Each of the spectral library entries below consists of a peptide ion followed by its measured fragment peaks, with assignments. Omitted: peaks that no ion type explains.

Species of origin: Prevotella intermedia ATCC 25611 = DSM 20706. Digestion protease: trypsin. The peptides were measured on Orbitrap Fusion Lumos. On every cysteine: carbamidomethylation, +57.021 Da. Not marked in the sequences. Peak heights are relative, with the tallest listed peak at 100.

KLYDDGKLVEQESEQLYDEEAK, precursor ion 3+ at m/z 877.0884
129.102;100 y1-H2O+ | 130.086;12 y1-NH3+ | 136.075;33 immonium Y | 147.113;20 y1+ | 186.124;7 internal GK |
200.139;4 y2-H2O+ | 201.124;4 y2-NH3+ | 217.082;8 internal ES | 218.150;18 y2+ | 224.176;5 b2-H2O+ |
225.159;6 b2-NH3+ | 229.118;6 internal VE | 240.098;10 internal EQ-H2O | 242.150;7 internal QL | 242.186;6 b2+ |
245.077;7 internal DE | 258.108;8 internal EQ | 277.154;4 internal LY | 279.098;9 internal YD | 329.182;11 y3-H2O+ |
345.141;6 internal QES | 347.192;5 y3+ | 458.224;11 y4-H2O+ | 476.235;13 y4+ | 520.278;7 b4+ |
591.263;21 y5+ | 635.306;6 b5+ | 674.317;9 b6-H2O+ | 692.327;17 b6+ | 754.326;33 y6+ |
817.899;5 b14++ | 820.421;12 b7+ | 867.409;20 y7+ | 881.925;4 b15++ | 915.489;6 b8-H2O+ |
978.448;7 y8-NH3+ | 995.469;10 y8+ | 1032.573;8 b9+ | 1124.510;11 y9+ | 1194.531;5 y20++ |
1211.545;21 y10+ | 1340.586;14 y11+ | 1468.647;5 y12+ | 1597.689;8 y13+
Conf.: 99%

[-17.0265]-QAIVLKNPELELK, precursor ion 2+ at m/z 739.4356
102.055;7 immonium E | 129.102;85 y1-H2O+ | 130.086;19 y1-NH3+ | 147.113;43 y1+ | 185.165;13 internal IV-CO |
212.103;9 internal NP | 213.160;5 internal IV | 215.139;5 internal EL-CO | 227.102;10 internal PE | 242.186;28 y2-H2O+ |
243.134;7 internal EL | 260.197;51 y2+ | 268.165;21 a3+ | 296.160;49 b3+ | 340.187;9 internal PEL |
341.146;7 internal NPE | 356.228;6 internal LKN | 367.234;61 a4+ | 371.229;15 y3-H2O+ | 389.239;14 y3+ |
395.229;100 b4+ | 454.230;9 internal NPEL | 455.298;4 internal VLKN | 469.232;22 internal PELE | 485.783;9 y8++ |
486.284;9 y8++ M+1 | 502.324;21 y4+ | 508.313;21 b5+ | 542.324;7 y9++ | 591.859;8 y10++ |
631.366;4 y5+ | 710.410;6 y6-H2O+ | 728.419;76 y6+ | 732.438;6 b7-H2O+ | 733.429;9 b7-NH3+ |
750.451;26 b7+ | 824.451;21 y7-H2O+ | 842.462;67 y7+ | 970.556;63 y8+ | 976.546;14 b9+ |
1083.640;42 y9+ | 1089.630;6 b10+ | 1182.709;11 y10+ | 1218.674;12 b11+
Conf.: 99%

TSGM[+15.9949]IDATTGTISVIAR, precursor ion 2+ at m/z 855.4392
175.118;26 y1+ | 205.064;22 internal GM[+15.9949] | 228.098;25 b3-H2O+ | 233.132;7 internal M[+15.9949]I-CO | 246.108;27 b3+ |
246.156;15 y2+ | 261.127;4 internal M[+15.9949]I | 292.096;11 internal SGM[+15.9949] | 300.157;3 internal IDA | 318.147;4 internal GM[+15.9949]I |
329.145;6 b4-CH4SO+ | 359.239;11 y3+ | 375.133;11 b4-H2O+ | 376.154;4 internal M[+15.9949]ID | 393.143;44 b4+ |
405.179;4 internal SGM[+15.9949]I | 433.175;7 internal GM[+15.9949]ID | 442.230;8 b5-CH4SO+ | 458.310;4 y4+ | 478.232;9 a5+ |
488.218;4 b5-H2O+ | 506.229;3 b5+ | 545.340;19 y5+ | 557.252;4 b6-CH4SO+ | 603.244;4 b6-H2O+ |
621.255;6 b6+ | 658.424;11 y6+ | 674.278;4 b7-H2O+ | 759.471;9 y7+ | 816.493;45 y8+ |
899.526;5 y9-H2O+ | 917.540;61 y9+ | 1000.585;4 y10-H2O+ | 1018.588;66 y10+ | 1071.612;7 y11-H2O+ |
1089.625;66 y11+ | 1186.639;10 y12-H2O+ | 1204.652;100 y12+ | 1317.735;46 y13+
Conf.: 99%

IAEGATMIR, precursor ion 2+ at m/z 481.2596
84.044;4 immonium E-H2O | 86.096;100 immonium L/I | 102.054;3 immonium E | 157.133;39 a2+ | 158.092;3 y1-NH3+ |
173.092;5 internal AT | 175.118;19 y1+ | 185.128;31 b2+ | 201.086;7 internal AE | 258.108;3 internal AEG |
288.202;4 y2+ | 314.171;3 b3+ | 419.242;6 y3+ | 520.291;11 y4+ | 591.327;5 y5+ |
648.348;39 y6+ | 759.378;7 y7-H2O+ | 777.391;62 y7+ | 830.414;3 y8-H2O+ | 848.428;48 y8+
Conf.: 99%